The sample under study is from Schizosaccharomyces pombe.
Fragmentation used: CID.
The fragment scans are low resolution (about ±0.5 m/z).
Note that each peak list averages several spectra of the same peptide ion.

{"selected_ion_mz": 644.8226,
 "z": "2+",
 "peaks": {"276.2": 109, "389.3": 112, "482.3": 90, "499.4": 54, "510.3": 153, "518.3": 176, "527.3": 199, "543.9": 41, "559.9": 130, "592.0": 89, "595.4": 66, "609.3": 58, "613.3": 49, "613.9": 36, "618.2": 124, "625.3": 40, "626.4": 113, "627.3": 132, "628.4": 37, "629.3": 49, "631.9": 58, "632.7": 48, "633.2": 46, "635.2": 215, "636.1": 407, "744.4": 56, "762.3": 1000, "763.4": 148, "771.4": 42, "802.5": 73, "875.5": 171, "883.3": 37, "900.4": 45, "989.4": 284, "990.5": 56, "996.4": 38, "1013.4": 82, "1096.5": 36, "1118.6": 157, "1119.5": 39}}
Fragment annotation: 276.2 = y2 +TR; 389.3 = y3 +L; 518.3 = y4 +E; 762.3 = y6 +DE; 875.5 = y7 +I; 989.4 = y8 +N; 1118.6 = y9 +E; 559.9 = y9++; 595.4 = y10++ +A; 527.3 = b5; 771.4 = b7 +DE; 900.4 = b8 +E; 1013.4 = b9 +L; 629.3 = y5-H2O; 744.4 = y6-H2O; 510.3 = b5-NH3; 625.3 = b6-NH3; 883.3 = b8-NH3; 996.4 = b9-NH3; 1096.5 = b10-H2O; 499.4 = a5; 636.1 = precursor-H2O++; 763.4 = y6 iso1; 990.5 = y8 iso1; 1119.5 = y9 iso1
First choice: VAENIDEELTR
Match probability: 99%
Formula: C53H89N15O22
Calculated mass: 1287.6307 Da
Explained intensity: 75%
Cleavages seen: 8 of 10
Protein match: Protein sly1 (sly1, O74534)
Residues: 319-329
Species: Schizosaccharomyces pombe
Stretches of unproven order: D6-E7, T10-R11